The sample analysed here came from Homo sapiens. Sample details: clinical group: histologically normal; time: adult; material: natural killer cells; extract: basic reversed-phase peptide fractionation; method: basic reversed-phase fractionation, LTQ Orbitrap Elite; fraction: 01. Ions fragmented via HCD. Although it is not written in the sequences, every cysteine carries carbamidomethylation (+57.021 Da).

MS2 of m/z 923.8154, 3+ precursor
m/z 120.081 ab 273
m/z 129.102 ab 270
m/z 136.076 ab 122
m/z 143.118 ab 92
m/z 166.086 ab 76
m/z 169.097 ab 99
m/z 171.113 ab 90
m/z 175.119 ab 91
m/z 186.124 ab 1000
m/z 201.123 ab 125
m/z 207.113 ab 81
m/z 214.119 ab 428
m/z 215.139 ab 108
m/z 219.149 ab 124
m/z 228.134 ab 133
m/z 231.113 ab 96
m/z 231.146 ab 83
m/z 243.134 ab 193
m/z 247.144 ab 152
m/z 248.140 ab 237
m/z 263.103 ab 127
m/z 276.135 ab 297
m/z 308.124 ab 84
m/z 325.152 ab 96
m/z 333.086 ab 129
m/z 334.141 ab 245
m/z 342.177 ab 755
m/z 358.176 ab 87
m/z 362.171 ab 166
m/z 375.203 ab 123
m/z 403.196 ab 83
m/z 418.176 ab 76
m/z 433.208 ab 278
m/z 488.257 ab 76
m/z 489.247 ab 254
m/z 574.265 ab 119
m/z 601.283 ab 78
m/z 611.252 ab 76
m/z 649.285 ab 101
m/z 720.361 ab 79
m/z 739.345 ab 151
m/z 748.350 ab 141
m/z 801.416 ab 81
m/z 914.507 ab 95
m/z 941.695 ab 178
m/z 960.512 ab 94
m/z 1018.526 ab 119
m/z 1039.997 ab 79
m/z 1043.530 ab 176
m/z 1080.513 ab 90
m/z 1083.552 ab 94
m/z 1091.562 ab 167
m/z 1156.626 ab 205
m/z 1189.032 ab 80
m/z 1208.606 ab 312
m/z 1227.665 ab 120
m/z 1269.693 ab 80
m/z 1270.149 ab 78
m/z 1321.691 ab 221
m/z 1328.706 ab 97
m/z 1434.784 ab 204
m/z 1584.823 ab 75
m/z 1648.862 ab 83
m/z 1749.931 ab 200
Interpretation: NVQFVFDAVTDVIIKNNLKDCGLF (prob. 0.99)
Modified residues: only the fixed ones
Theoretical neutral mass: 2768.4207 Da
Error: +1.3 ppm
Peaks accounted for: 120.081 imm F | 143.118 internal-AV-CO | 166.086 y1 | 171.113 internal-AV | 186.124 a2 | 201.123 internal-VT | 214.119 b2 | 219.149 internal-FV-CO | 228.134 internal-VQ | 247.144 internal-FV | 248.140 internal-QF-CO | 263.103 internal-FD | 276.135 internal-QF | 325.152 b3-NH3 | 333.086 internal-DCG | 334.141 internal-FDA | 342.177 b3 | 362.171 internal-VFD | 375.203 internal-VQF | 433.208 internal-VFDA | 489.247 b4 | 611.252 y5 | 739.345 y6 | 960.512 y17^2+ | 1080.513 y9 | 1091.562 y19^2+ | 1208.606 y10 | 1270.149 y22-NH3^2+ | 1321.691 y11 | 1434.784 y12 | 1648.862 y14 | 1749.931 y15